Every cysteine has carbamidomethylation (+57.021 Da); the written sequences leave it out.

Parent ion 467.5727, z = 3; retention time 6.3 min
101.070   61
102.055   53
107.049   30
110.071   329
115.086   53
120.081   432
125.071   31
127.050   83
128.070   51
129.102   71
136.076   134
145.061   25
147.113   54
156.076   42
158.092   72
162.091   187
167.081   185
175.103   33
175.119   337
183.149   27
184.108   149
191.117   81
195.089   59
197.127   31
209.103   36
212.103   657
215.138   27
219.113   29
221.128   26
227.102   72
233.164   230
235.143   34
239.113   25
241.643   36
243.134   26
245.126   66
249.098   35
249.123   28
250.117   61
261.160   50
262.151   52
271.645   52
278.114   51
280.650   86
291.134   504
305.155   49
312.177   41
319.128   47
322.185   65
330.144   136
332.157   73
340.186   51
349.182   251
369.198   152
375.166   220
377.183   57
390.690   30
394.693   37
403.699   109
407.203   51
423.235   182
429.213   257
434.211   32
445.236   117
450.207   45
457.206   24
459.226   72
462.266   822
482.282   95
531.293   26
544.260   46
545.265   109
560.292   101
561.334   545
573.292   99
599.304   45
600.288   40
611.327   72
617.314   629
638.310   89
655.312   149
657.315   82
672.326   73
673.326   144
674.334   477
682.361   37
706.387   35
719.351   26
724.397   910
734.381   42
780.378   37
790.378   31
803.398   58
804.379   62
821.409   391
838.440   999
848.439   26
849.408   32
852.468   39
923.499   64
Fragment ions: 175.119 -> y1 | 312.177 -> y2 | 369.198 -> y3 | 482.282 -> y4 | 241.643 -> y4++ | 611.327 -> y5 | 682.361 -> y6 | 852.468 -> y8 | 923.499 -> y9 | 719.351 -> b8 | 790.378 -> b9 | 545.265 -> b12++ | 158.092 -> y1-NH3 | 145.061 -> a2 | 102.055 -> imm(E) | 110.071 -> imm(H)
Match: GDPAHAGLAELGHR, probability 90%
Calculated mass: 1399.6957 Da; Precursor error: +0.4 ppm; Explained intensity: 11%; Bonds covered: 8 of 13; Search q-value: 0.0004

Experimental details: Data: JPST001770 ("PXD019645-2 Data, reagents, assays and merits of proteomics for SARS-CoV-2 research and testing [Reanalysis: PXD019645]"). Proteins were subjected to digestion with trypsin. Instrument of acquisition: Orbitrap Fusion Lumos.